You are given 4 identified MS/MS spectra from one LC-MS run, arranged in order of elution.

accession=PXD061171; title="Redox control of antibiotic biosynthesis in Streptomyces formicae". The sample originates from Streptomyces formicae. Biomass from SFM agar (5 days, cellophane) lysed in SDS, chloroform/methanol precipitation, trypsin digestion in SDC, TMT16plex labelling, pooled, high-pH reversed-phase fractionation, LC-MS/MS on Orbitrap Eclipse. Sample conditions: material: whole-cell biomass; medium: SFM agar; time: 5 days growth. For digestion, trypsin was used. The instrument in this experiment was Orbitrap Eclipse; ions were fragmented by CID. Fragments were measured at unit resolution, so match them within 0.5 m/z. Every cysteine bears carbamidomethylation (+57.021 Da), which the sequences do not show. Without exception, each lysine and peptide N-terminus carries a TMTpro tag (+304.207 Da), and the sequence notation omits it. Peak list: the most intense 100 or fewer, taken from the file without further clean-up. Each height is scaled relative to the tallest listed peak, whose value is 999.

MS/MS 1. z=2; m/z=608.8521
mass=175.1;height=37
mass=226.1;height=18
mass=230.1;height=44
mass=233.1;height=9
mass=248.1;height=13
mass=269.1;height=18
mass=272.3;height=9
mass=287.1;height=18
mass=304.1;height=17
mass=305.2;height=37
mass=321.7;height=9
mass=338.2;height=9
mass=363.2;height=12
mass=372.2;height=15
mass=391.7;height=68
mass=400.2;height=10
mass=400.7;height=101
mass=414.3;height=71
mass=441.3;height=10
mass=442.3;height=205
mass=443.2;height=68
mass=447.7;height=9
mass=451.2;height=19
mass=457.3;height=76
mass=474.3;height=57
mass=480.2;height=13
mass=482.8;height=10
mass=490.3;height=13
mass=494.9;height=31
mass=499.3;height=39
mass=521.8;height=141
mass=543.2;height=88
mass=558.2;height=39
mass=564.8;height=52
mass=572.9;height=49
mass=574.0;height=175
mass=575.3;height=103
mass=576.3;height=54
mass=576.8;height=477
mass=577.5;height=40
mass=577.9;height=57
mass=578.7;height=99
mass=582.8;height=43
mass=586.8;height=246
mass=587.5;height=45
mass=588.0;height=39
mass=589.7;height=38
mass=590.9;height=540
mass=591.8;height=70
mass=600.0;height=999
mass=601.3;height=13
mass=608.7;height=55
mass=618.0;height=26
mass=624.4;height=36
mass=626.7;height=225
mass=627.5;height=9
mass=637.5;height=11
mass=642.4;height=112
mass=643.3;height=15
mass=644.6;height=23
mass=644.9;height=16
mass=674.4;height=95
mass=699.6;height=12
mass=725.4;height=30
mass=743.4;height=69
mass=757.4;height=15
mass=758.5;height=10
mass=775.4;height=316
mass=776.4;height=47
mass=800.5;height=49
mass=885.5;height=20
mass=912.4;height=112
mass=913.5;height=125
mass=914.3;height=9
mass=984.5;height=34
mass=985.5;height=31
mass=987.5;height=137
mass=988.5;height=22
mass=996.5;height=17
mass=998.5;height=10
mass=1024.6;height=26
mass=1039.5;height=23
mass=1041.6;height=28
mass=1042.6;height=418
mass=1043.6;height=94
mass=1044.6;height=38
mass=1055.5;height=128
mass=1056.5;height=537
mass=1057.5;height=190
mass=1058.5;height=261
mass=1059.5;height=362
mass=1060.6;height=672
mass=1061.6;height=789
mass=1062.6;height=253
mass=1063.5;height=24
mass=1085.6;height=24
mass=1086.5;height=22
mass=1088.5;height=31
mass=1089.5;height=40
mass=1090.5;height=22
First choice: HTVTGIER (0.99)
Theoretical neutral mass: 1215.6896 Da | Precursor mass error: +0.0 ppm | Bond coverage: 7 of 7 | Stretches of unproven order: none
Fragment ions: 175.1 = y1, 400.7 = b5++, 414.3 = a1, 442.3 = b1, 443.2 = b1 isotope, 474.3 = y4, 521.8 = b7++, 543.2 = b2, 558.2 = y5-NH3, 575.3 = y5, 600.0 = precursor-H2O++, 624.4 = b3-H2O, 642.4 = b3, 643.3 = b3 isotope, 674.4 = y6, 725.4 = b4-H2O, 743.4 = b4, 775.4 = y7, 776.4 = y7 isotope, 800.5 = b5, 913.5 = b6, 1024.6 = b7-H2O, 1042.6 = b7, 1043.6 = b7 isotope

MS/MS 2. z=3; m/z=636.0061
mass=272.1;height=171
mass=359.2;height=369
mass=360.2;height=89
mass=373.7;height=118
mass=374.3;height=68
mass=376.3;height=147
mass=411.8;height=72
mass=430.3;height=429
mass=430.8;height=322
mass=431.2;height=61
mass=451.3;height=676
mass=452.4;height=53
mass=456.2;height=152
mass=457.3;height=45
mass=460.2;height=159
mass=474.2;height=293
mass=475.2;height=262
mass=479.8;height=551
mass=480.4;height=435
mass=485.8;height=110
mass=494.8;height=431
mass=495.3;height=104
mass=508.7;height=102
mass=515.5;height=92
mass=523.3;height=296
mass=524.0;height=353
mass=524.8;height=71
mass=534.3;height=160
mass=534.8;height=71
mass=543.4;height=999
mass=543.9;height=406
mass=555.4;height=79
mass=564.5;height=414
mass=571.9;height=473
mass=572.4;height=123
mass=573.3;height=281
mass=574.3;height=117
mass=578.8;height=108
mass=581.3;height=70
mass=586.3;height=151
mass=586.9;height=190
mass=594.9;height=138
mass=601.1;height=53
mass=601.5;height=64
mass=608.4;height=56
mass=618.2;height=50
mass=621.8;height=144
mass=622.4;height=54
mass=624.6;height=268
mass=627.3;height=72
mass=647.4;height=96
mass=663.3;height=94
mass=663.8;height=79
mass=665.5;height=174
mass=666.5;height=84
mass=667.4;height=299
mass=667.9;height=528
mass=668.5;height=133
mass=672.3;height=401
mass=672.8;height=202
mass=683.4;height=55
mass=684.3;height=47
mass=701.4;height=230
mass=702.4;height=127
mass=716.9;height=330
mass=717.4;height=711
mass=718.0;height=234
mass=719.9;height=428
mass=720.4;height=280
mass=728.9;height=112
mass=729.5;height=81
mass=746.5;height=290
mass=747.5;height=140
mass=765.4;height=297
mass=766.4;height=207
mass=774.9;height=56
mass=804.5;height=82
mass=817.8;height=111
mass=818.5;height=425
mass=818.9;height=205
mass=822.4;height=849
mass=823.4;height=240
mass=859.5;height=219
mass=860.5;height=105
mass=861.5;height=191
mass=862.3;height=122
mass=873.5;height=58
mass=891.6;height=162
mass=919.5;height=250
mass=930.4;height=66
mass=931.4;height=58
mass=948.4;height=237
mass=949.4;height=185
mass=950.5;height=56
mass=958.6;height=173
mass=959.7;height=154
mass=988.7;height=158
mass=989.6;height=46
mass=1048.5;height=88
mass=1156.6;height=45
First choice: AAAEVIVSCGAVDSPR (0.99)
Theoretical neutral mass: 1904.9951 Da | Precursor mass error: +0.7 ppm | Bond coverage: 11 of 15 | Stretches of unproven order: A2-E4, G10-A11, P15-R16
Fragment ions: 272.1 = y2, 359.2 = y3, 360.2 = y3 isotope, 376.3 = b1, 456.2 = y4-H2O, 474.2 = y4, 523.3 = b8++, 555.4 = y5-H2O, 573.3 = y5, 574.3 = y5 isotope, 627.3 = y6-NH3, 647.4 = b4, 667.4 = b11++, 683.4 = y7-H2O, 701.4 = y7, 702.4 = y7 isotope, 716.9 = b12++, 746.5 = b5, 747.5 = b5 isotope, 859.5 = b6, 860.5 = b6 isotope, 861.5 = y8, 862.3 = y8 isotope, 948.4 = y9, 958.6 = b7

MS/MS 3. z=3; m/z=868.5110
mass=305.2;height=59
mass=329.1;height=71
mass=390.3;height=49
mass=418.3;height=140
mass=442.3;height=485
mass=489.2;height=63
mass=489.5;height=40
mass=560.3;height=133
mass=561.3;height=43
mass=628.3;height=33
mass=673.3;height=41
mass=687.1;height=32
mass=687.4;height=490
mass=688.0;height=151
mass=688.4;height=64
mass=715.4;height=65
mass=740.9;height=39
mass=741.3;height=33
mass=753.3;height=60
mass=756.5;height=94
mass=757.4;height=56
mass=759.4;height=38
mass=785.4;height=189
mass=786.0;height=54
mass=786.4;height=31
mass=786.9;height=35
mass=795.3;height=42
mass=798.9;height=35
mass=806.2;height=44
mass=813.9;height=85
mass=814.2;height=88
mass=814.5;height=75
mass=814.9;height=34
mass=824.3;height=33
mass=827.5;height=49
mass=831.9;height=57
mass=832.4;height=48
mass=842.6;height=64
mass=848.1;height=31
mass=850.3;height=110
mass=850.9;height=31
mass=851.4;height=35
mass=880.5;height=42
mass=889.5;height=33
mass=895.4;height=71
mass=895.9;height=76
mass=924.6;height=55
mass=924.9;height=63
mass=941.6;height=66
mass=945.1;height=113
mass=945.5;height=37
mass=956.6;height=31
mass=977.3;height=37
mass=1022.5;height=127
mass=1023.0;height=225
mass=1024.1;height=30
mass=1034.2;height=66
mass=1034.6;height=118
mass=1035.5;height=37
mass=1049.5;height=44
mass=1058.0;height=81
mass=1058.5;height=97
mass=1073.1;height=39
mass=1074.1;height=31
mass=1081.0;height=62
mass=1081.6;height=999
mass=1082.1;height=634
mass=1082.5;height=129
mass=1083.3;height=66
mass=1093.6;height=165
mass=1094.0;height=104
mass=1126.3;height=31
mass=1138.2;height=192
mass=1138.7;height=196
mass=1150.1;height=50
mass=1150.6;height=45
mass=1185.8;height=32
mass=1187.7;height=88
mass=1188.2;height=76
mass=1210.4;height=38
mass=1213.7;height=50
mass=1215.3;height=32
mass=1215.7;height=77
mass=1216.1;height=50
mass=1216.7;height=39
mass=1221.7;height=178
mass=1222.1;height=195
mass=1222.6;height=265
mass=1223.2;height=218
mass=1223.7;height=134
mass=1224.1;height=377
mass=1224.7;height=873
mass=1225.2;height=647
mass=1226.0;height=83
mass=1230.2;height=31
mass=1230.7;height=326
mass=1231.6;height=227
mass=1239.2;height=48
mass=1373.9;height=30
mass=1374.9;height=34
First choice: LAAPVANKPVGYVSADIPGR (0.99)
Theoretical neutral mass: 2602.5092 Da | Precursor mass error: +0.8 ppm | Bond coverage: 14 of 19 | Stretches of unproven order: P4-V5, P9-V10, Y12-V13, A15-D16, P18-G19
Fragment ions: 329.1 = y3, 390.3 = a1, 418.3 = b1, 442.3 = y4, 560.3 = b3, 561.3 = b3 isotope, 628.3 = y6, 687.4 = b8++, 715.4 = y7, 756.5 = b5, 757.4 = b5 isotope, 785.4 = b10++, 814.2 = b11++, 827.5 = b6, 831.9 = y13++, 941.6 = b7, 945.1 = b13++, 1023.0 = y17++, 1034.6 = y10, 1035.5 = y10 isotope, 1058.5 = y18++, 1081.6 = b16++, 1093.6 = y19++, 1138.7 = b17++, 1215.3 = b19++, 1230.7 = y12, 1231.6 = y12 isotope, 1373.9 = b8

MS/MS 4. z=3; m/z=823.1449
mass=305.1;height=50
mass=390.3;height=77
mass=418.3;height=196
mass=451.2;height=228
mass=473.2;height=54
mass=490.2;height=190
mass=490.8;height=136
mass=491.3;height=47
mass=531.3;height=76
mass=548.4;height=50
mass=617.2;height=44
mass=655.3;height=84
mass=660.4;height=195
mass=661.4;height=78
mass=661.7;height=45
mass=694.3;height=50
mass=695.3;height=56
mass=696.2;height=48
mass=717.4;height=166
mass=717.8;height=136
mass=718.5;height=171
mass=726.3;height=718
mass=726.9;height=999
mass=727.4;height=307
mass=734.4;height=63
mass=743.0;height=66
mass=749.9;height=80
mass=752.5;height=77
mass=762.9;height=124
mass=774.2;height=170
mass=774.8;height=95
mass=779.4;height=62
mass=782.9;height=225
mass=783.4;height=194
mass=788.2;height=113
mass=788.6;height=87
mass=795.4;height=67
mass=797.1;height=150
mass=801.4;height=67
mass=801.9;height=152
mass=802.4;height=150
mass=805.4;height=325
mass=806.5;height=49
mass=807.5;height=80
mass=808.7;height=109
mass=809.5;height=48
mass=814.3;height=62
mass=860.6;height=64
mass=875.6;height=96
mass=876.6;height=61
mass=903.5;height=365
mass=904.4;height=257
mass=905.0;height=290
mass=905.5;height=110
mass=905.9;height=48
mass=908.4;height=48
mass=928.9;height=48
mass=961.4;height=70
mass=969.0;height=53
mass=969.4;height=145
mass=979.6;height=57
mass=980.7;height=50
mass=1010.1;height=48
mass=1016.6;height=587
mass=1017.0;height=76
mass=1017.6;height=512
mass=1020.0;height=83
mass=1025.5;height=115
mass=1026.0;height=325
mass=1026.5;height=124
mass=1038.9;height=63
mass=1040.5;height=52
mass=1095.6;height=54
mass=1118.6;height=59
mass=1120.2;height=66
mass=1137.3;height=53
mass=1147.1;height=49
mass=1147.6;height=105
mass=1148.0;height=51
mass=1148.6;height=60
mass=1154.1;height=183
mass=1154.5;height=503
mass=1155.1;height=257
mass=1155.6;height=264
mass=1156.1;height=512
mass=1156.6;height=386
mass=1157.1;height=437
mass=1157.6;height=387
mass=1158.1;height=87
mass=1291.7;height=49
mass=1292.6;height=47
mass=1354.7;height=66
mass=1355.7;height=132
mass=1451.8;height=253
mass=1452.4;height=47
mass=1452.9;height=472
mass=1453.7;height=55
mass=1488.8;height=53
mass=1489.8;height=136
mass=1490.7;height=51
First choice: ILEGWLPPYDATVTKR (0.99)
Theoretical neutral mass: 2466.4132 Da | Precursor mass error: -0.1 ppm | Bond coverage: 10 of 15 | Stretches of unproven order: P8-D10, A11-T12, V13-K15
Fragment ions: 390.3 = a1, 418.3 = b1, 490.2 = y6++, 531.3 = b2, 660.4 = b3, 661.4 = b3 isotope, 717.4 = b4, 717.8 = y10-NH3++ or y10-H2O++, 726.9 = y10++, 782.9 = y11++, 807.5 = y4, 903.5 = b5, 905.0 = y13++, 969.4 = y14++, 979.6 = y6, 1016.6 = b6, 1026.0 = y15++, 1095.6 = b7-H2O, 1147.6 = b15++, 1354.7 = y9, 1355.7 = b9-H2O, 1451.8 = y10, 1488.8 = b10